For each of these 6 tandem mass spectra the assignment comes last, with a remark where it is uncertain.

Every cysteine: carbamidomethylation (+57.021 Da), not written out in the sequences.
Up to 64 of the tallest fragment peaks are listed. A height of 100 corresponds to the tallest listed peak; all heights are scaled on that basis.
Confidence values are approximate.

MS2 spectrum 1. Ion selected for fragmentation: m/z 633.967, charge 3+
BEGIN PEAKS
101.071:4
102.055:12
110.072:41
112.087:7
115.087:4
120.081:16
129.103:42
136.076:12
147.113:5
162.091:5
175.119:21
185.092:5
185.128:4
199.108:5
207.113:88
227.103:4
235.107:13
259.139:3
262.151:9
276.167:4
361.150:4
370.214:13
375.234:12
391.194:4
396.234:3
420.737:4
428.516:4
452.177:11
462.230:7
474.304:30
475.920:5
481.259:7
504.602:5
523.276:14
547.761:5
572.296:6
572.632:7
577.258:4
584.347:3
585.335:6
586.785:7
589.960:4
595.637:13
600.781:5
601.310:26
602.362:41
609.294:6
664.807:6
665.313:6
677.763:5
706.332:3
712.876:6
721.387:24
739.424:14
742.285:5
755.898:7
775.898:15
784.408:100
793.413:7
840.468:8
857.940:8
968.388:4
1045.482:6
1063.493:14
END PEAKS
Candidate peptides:
- SFGS(+79.97)PNRAYTHQVVTR (confident, 99%)
PTMs: phosphorylation on S4 | Theoretical neutral mass: 1898.8789 Da | Measured neutral mass: 1898.879 Da | Stretches of unproven order: S1-F2, G3-S4, P5-Y9
Annotation: imm. Q = 101.071 | imm. H = 110.072 | imm. R-NH3 = 112.087 | imm. F = 120.081 | imm. Y = 136.076 | y1 = 175.119 | a2 = 207.113 | b2 = 235.107 | y2-NH3 = 259.139 | y2 = 276.167 | b4-H3PO4 = 361.150 | y6²⁺ = 370.214 | y3 = 375.234 | y7²⁺ = 420.737 | y4 = 474.304 | y5-H2O = 584.347 | y5-NH3 = 585.335 | b11-H3PO4²⁺ = 600.781 | prec-H3PO4³⁺ = 601.310 | y5 = 602.362 | b12-H3PO4²⁺ = 664.807 | b12-H3PO4²⁺ 13C = 665.313 | y12-NH3²⁺ = 712.876 | y12²⁺ = 721.387 | y6 = 739.424 | y13-H3PO4²⁺ = 755.898 | y14-H3PO4²⁺ = 784.408 | y7 = 840.468 | y15-H3PO4²⁺ = 857.940 | b10-H3PO4 = 1063.493

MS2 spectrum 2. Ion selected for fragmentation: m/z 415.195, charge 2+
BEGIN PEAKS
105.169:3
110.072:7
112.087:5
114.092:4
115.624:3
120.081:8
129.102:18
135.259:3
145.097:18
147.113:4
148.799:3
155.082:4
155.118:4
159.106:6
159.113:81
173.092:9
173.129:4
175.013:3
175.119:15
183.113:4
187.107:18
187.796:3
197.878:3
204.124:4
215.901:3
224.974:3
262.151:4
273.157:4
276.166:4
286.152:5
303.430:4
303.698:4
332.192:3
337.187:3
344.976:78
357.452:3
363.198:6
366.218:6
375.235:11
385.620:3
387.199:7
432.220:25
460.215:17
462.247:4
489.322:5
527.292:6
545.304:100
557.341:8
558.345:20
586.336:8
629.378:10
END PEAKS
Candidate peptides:
- SVLS(+79.97)TSR (confident, 98%)
PTMs: phosphorylation on S4 | Theoretical neutral mass: 828.3742 Da | Measured neutral mass: 828.375 Da | Stretches of unproven order: S1-V2, L3-S4
Annotation: imm. R-NH3 = 112.087 | a2 = 159.113 | y1 = 175.119 | b2 = 187.107 | y2 = 262.151 | y5-H3PO4²⁺ = 273.157 | y3 = 363.198 | prec-H3PO4²⁺ = 366.218 | y4-H3PO4 = 432.220 | y5-H3PO4 = 545.304

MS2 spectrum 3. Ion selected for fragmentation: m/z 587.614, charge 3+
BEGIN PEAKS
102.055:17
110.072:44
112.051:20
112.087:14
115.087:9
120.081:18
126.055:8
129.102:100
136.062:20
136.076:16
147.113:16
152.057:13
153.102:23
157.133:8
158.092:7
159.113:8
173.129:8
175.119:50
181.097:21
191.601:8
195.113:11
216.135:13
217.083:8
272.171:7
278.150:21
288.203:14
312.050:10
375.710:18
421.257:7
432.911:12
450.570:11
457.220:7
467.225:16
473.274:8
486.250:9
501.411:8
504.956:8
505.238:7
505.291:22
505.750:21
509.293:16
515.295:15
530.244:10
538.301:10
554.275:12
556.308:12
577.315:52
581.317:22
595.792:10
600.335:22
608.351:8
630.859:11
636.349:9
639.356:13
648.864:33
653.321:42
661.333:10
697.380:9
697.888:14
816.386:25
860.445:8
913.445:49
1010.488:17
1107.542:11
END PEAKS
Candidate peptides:
- KESKT(+79.97)PPPYSVYER (fairly confident, 95%)
PTMs: phosphorylation on T5 | Theoretical neutral mass: 1759.8182 Da | Measured neutral mass: 1759.820 Da | Stretches of unproven order: K1-K4, S10-V11, Y12-E13
Annotation: imm. E = 102.055 | imm. R-NH3 = 112.087 | imm. Y = 136.076 | y1-NH3 = 158.092 | y1 = 175.119 | b7-H3PO4²⁺ = 375.710 | y7²⁺ = 457.220 | y3 = 467.225 | b4 = 473.274 | y8²⁺ = 505.750 | y9²⁺ = 554.275 | b5-H3PO4 = 556.308 | y10-H3PO4²⁺ = 595.792 | y5 = 653.321 | y6 = 816.386 | y7 = 913.445 | y8 = 1010.488 | y9 = 1107.542

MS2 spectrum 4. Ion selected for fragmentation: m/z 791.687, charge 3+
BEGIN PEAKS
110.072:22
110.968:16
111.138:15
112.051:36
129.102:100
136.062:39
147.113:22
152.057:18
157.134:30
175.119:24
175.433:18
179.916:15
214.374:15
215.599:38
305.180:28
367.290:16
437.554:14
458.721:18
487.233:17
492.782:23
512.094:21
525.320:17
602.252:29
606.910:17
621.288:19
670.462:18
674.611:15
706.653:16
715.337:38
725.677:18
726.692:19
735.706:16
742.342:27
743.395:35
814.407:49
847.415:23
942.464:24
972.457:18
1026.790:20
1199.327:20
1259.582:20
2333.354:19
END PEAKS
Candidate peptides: not identified
Measured neutral mass: 2372.039 Da

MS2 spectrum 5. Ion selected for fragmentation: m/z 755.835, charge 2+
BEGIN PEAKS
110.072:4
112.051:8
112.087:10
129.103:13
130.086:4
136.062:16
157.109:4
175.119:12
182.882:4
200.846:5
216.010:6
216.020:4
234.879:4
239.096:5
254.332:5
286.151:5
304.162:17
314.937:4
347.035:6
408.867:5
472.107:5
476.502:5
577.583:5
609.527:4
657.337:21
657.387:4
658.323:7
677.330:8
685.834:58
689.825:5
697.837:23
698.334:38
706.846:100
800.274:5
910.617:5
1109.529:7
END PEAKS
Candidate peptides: unidentified
Measured neutral mass: 1509.655 Da

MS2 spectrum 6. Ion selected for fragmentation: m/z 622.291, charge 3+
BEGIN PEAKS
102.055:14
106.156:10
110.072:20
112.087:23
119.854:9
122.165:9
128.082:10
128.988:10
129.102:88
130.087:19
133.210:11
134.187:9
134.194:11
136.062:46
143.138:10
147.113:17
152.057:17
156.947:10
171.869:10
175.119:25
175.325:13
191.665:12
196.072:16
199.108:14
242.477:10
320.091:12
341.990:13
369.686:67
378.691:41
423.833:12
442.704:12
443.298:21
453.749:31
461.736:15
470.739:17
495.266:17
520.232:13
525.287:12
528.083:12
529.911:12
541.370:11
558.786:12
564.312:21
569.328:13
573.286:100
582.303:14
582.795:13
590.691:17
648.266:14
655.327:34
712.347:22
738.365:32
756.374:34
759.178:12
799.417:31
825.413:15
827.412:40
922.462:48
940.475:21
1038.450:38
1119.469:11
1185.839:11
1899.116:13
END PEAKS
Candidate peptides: unidentified
Measured neutral mass: 1863.851 Da

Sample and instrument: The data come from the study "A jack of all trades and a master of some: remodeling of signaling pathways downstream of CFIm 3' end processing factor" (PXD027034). The specimen is from Homo sapiens. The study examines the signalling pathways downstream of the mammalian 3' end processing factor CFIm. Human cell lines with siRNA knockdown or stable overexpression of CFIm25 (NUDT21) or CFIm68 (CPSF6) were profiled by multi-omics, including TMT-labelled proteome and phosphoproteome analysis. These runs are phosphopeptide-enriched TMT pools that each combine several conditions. The mass spectrometer used for acquisition was Q Exactive HF.